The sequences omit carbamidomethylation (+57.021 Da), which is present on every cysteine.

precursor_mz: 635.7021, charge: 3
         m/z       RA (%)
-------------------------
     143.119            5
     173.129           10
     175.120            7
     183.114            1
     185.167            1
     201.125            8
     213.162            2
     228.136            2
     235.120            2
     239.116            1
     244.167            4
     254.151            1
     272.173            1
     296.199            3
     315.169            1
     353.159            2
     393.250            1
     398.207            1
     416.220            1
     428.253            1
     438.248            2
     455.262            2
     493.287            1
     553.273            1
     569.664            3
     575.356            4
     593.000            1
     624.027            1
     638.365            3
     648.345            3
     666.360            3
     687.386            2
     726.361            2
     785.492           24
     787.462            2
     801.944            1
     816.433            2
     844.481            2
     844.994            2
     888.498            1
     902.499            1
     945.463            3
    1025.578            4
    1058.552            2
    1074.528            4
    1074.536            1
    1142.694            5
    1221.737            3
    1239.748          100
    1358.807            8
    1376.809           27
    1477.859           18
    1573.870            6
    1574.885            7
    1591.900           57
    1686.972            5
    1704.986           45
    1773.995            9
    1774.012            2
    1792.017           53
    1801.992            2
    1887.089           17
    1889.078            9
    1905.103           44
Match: LSINTHPSQK[Methyl]PLSITVR
Confidence: good
Could also be: none found
Mods: methylation on K10
Precursor error: +0.1 ppm
Matched intensity: 84%
Bonds covered: 10 of 16
Protein match: Complement C3 (C3, P01024)
Residues: 409-425
Protein's organism: Homo sapiens
Order not shown by the fragments: S8-K10, P11-L12, S13-V16
Matched peaks: 1239.748 y11, 1591.900 y14, 1792.017 y16, 1704.986 y15, 1905.103 p, 1376.809 y12, 785.492 y7, 1477.859 y13, 173.129 a2, 1773.995 y16-H2O, 201.125 b2, 1358.807 y12-H2O, 1574.885 y14-NH3, 175.120 y1, 1686.972 y15-H2O, 1142.694 y10, 575.356 y5, 296.199 b3-H2O, 1221.737 y11-H2O, 648.345 b6-H2O, 638.365 a6, 666.360 b6, 353.159 internal NTH, 228.136 internal IN, 844.481 y15-NH3++, 455.262 internal PSQK[Methyl], 235.120 internal HP, 239.116 internal TH, 393.250 y7++, 428.253 b4, 416.220 internal SINT, 315.169 internal SIN, 183.114 b2-H2O

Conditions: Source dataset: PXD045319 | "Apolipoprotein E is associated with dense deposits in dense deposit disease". The sample under study is from Homo sapiens. Sample details: material: laser-microdissected glomeruli (FFPE kidney biopsy); clinical group: dense deposit disease. enzyme=trypsin.